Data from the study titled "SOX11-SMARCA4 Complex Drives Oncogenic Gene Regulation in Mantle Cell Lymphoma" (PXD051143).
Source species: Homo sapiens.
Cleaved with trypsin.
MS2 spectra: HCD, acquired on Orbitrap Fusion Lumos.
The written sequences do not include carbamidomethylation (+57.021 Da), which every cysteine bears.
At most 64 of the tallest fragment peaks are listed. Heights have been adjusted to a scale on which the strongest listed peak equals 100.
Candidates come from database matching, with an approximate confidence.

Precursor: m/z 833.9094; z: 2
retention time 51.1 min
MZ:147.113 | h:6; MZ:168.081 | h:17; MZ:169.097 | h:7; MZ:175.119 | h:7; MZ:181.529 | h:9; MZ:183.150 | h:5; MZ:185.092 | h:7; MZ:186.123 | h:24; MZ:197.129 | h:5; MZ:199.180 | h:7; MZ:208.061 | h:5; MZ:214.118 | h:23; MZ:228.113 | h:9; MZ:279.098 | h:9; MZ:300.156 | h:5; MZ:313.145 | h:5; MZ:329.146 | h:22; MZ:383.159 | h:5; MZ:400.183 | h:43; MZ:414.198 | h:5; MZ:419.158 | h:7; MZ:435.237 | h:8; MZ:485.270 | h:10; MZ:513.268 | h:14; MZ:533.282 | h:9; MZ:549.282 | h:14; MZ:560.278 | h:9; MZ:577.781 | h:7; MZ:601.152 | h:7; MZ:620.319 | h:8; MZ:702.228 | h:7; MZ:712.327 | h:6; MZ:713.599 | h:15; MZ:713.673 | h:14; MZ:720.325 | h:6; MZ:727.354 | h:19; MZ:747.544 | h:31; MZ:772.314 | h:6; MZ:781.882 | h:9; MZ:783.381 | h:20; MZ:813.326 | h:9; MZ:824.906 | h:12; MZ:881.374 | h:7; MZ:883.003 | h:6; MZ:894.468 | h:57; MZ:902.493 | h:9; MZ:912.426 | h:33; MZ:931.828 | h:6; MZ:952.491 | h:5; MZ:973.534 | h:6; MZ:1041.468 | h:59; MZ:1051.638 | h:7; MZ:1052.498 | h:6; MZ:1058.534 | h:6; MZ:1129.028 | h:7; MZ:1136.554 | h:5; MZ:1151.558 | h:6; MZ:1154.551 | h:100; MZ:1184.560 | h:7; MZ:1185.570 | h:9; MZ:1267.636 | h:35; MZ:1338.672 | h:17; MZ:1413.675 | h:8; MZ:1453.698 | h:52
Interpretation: NVDAILEEYANCKK
Match confidence: high, 99%
PTMs: only the fixed ones
Elemental formula: C71H115N19O25S
Calculated mass: 1665.8032 Da
Precursor error: +0.6 ppm
Explained intensity: 58%
Bond coverage: 11 of 13
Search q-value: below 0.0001
Measured neutral mass: 1665.804 Da
Assignments: 147.11: y1, 186.12: a2, 214.12: b2, 300.16: int. DAI, 329.15: b3, 383.16: b4-NH3, 400.18: b4, 435.24: y3, 485.27: a5, 513.27: b5, 549.28: y4, 577.78: y9++, 620.32: y5, 727.35: y12++, 783.38: y6, 824.91: parent-H2O++, 912.43: y7, 1041.47: y8, 1154.55: y9, 1267.64: y10, 1338.67: y11, 1453.70: y12